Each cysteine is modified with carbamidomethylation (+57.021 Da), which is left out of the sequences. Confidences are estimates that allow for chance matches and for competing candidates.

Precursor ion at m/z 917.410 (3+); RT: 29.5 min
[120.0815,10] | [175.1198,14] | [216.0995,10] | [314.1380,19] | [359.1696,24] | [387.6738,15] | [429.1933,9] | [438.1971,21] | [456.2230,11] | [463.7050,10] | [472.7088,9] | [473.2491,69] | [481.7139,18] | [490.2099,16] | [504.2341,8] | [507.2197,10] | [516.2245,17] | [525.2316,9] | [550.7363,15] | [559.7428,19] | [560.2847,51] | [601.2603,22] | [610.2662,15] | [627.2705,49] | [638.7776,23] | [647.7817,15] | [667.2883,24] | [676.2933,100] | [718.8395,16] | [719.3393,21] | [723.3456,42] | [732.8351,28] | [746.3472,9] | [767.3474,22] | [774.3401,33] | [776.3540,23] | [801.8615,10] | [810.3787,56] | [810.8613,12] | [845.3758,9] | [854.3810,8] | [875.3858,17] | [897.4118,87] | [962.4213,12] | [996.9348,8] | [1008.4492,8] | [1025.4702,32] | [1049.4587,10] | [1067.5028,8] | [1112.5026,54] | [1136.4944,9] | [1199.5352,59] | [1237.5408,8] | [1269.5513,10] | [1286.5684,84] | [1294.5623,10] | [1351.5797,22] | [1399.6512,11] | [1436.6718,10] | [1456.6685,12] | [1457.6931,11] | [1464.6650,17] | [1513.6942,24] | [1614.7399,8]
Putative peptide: RSN[Deamidated]MHFTSSSTGGLSSSQSSYSPSNR
Estimated confidence: probable, 95%
Modified residues: deamidation on N3
Explained intensity: 90%
Backbone bonds with an ion: 21 of 25
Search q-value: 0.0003
Precursor neutral mass: 2749.208 Da
Residues whose order the peaks leave open: R1-N3, P23-N25
Annotation:
y1: 175.12
y4: 473.25
y5: 560.28
y6: 723.35
y7: 810.38
y8: 897.41
y9: 1025.47
y10: 1112.50
y11: 1199.54
y12: 1286.57
y13: 1399.65
y14: 1456.67
y15: 1513.69
y16: 1614.74
b3: 359.17
b4: 490.21
b5: 627.27
b5^2+: 314.14
b6: 774.34
b6^2+: 387.67
b7: 875.39
b7^2+: 438.20
b8: 962.42
b8^2+: 481.71
b9: 1049.46
b9^2+: 525.23
b10: 1136.49
b11: 1237.54
b12: 1294.56
b12^2+: 647.78
b13: 1351.58
b13^2+: 676.29
b14: 1464.67
b14^2+: 732.84
b15^2+: 776.35
y4-17: 456.22
y9-17: 1008.45
y9-18^2+: 504.23
y12-17: 1269.55
b7-18^2+: 429.19
b8-18^2+: 472.71
b9-18^2+: 516.22
b10-18^2+: 559.74
b11-18^2+: 610.27
b12-18^2+: 638.78
b13-18^2+: 667.29
b15-18^2+: 767.35
b16-18^2+: 810.86
b17-18^2+: 854.38
a6: 746.35
a14: 1436.67
internal SQ: 216.10
imm F: 120.08

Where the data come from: The digestion used trypsin. Mass spectrometer Orbitrap Exploris 480, fragmentation HCD.